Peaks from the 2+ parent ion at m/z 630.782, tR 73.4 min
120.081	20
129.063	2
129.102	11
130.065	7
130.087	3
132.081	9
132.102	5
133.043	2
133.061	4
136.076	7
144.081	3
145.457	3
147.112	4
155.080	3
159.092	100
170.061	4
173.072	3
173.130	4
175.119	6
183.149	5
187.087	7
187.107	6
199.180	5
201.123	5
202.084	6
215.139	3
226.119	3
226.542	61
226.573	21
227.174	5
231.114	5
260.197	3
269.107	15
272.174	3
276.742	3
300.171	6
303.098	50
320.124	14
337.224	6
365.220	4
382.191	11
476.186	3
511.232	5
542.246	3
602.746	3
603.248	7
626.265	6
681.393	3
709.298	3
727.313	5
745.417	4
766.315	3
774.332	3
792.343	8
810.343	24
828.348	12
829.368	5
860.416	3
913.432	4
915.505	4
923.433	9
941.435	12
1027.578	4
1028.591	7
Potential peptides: {"MHLEDTTLWD": 0.99}
Chemical formula: C55H81N13O19S; Calculated monoisotopic mass: 1259.5492 Da; Bonds covered: 7 of 9; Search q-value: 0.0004; Species: Fervidobacterium changbaicum; Termini: one end was not made by the enzyme
What each peak is: 320.124 = y2, 269.107 = b2, 382.191 = b3, 511.232 = b4, 626.265 = b5, 727.313 = b6, 828.348 = b7, 941.435 = b8, 709.298 = b6-H2O, 810.343 = b7-H2O, 923.433 = b8-H2O, 159.092 = immonium W

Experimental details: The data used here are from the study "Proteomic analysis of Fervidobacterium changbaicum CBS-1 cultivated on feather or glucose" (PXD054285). Sample: Fervidobacterium changbaicum. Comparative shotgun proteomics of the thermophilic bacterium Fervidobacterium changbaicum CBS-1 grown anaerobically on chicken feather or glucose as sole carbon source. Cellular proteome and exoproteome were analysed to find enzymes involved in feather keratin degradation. Sample conditions: strain: CBS-1; genome: CP026721. Digestion protease: trypsin. The mass spectrometer was Orbitrap Exploris 480.